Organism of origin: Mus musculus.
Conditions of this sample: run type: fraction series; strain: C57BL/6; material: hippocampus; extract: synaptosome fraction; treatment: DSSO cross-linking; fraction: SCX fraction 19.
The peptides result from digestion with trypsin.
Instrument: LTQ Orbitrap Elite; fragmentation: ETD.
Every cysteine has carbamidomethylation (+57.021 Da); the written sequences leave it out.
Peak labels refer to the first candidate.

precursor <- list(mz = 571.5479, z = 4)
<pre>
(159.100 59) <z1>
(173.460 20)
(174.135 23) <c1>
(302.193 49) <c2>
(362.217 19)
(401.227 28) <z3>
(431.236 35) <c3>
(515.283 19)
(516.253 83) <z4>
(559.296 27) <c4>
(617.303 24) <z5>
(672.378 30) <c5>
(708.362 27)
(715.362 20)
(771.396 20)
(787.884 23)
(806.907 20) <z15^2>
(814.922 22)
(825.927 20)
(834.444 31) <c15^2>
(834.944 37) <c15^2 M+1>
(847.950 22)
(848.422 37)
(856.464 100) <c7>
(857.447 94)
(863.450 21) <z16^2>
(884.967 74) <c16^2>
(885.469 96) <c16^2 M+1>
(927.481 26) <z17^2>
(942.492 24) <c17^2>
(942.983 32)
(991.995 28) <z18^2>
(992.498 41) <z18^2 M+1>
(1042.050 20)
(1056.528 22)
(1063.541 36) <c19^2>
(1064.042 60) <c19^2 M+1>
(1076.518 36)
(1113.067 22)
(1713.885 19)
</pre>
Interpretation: RQEQLSPEGTLPASRTDEIR 0.99
Modified residues: none
Formula: C94H159N31O35
Mass error: +0.4 ppm
Bonds covered: 10 of 19
Observed mass: 2282.162 Da